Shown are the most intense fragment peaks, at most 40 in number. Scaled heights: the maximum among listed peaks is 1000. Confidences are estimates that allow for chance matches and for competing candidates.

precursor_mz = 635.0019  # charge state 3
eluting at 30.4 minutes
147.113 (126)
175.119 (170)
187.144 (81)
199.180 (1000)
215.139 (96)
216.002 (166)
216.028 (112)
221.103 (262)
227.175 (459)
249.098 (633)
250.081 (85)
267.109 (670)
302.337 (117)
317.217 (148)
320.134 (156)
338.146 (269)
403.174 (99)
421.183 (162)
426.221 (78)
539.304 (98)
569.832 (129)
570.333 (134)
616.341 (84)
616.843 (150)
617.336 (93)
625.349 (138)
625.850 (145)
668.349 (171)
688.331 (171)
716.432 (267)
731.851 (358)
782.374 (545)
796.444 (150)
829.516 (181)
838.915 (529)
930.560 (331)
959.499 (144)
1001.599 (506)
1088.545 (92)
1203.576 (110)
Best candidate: LIITSTADEYKEINHR, probability 70%; alternatively LLITSTADEYKEINHR, probability 30%
These differ only by I and L, which have the same mass.
Assigned peaks (top candidate):
147.113 (126) (unassigned)
175.119 (170) (y1)
187.144 (81) (internal IT-CO)
199.180 (1000) (a2)
215.139 (96) (internal IT)
216.002 (166) (unassigned)
216.028 (112) (unassigned)
221.103 (262) (unassigned)
227.175 (459) (b2)
249.098 (633) (unassigned)
250.081 (85) (unassigned)
267.109 (670) (unassigned)
302.337 (117) (unassigned)
317.217 (148) (unassigned)
320.134 (156) (unassigned)
338.146 (269) (unassigned)
403.174 (99) (unassigned)
421.183 (162) (unassigned)
426.221 (78) (y3)
539.304 (98) (y4)
569.832 (129) (unassigned)
570.333 (134) (unassigned)
616.341 (84) (unassigned)
616.843 (150) (unassigned)
617.336 (93) (unassigned)
625.349 (138) (unassigned)
625.850 (145) (unassigned)
668.349 (171) (y5)
688.331 (171) (y11(2+))
716.432 (267) (unassigned)
731.851 (358) (y12(2+))
782.374 (545) (y13(2+))
796.444 (150) (y6)
829.516 (181) (unassigned)
838.915 (529) (y14(2+))
930.560 (331) (unassigned)
959.499 (144) (y7)
1001.599 (506) (unassigned)
1088.545 (92) (y8)
1203.576 (110) (y9)
Probable second peptide in the scan: EHATLANTLGIK/2 at m/z 634.35, with y1 147.113, b2 267.109, y3 317.217, b3 338.146, y7 716.432, y8 829.516, y9 930.560, y10 1001.599

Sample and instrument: This one is from Giardia duodenalis assemblage B. Sample details: strain: WBC6; material: trophozoites; genotype: wild type (untransfected); medium: modified TYI-S-33. Proteins were subjected to digestion with trypsin. Fragmentation was carried out by HCD, with Q Exactive HF as the instrument.